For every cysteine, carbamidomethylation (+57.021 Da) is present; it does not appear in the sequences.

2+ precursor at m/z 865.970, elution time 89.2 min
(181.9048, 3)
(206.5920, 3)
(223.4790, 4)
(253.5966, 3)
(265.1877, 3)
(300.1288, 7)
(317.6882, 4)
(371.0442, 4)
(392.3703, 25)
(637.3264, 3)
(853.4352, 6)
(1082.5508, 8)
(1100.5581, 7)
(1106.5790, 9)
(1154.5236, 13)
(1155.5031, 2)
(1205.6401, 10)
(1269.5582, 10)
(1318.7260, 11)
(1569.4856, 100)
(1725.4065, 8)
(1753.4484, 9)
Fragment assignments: {"y5": 637.33, "y9": 1106.58, "y10": 1205.64, "y11": 1318.73, "b3": 300.13}
Best match: NGQILVELINAVYER
Match probability: 90%
Runners-up: none
Elemental formula: C77H127N21O24 | Calculated mass: 1729.9363 Da | Matched intensity: 16% | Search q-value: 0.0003 | From protein: Calponin (A0A3Q0KL35) | Species: Schistosoma mansoni | Precursor neutral mass: 1729.925 Da

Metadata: Organism(s): Schistosoma mansoni. Reanalysis of shotgun proteomics data from dissected esophageal fragments of adult Schistosoma mansoni worms, aimed at characterising esophageal gland proteins (such as MEG proteins) as potential vaccine antigens. The original design compared esophageal fragments with the posterior male body as a reference proteome. Dissected worm fragments were sonicated, denatured with RapiGest, reduced, alkylated and trypsin-digested; 700 ng of peptides per run were separated over a 90 min gradient on a Q Exactive HF in positive mode with Top16 DDA. The proteins underwent trypsin digestion. MS instrument: Q Exactive HF.